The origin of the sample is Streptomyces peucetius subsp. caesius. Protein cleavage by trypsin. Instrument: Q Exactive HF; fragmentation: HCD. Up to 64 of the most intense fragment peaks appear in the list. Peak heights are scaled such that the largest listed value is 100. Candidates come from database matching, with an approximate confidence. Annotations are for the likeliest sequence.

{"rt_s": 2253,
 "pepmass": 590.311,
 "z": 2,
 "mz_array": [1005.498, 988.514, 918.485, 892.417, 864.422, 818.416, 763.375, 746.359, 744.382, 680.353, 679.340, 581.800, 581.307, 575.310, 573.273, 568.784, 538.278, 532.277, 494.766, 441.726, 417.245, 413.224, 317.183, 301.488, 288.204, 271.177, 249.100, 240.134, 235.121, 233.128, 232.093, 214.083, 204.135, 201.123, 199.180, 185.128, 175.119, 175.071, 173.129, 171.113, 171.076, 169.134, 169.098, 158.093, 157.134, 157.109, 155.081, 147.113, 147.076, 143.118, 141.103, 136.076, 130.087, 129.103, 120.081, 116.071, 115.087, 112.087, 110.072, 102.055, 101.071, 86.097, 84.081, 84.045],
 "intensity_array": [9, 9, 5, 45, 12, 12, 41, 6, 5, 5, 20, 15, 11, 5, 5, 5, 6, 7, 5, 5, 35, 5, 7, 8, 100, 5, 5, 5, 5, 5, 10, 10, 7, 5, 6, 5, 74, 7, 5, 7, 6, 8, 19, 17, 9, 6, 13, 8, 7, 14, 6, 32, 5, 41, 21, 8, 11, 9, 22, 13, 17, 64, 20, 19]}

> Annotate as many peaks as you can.
y1 (175.119) | y2 (288.204) | y3 (417.245) | y4 (532.277) | y5 (679.340) | b2 (175.071) | b3 (232.093) | b7 (763.375) | b8 (892.417) | b9 (1005.498) | y1-H2O (157.109) | y1-NH3 (158.093) | y2-NH3 (271.177) | y6-NH3 (818.416) | y8-NH3 (988.514) | y8-NH3(2+) (494.766) | y9-NH3(2+) (538.278) | b3-H2O (214.083) | a2 (147.076) | a8 (864.422) | precursor-H2O(2+) (581.307) | precursor-NH3(2+) (581.800) | internal-GL-CO (143.118) | internal-GL (171.113) | immonium E-H2O (84.045) | immonium L/I (86.097) | immonium E (102.055) | immonium R-NH3 (112.087) | immonium F (120.081)

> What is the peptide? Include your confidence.
SSGLRFDELR [99%]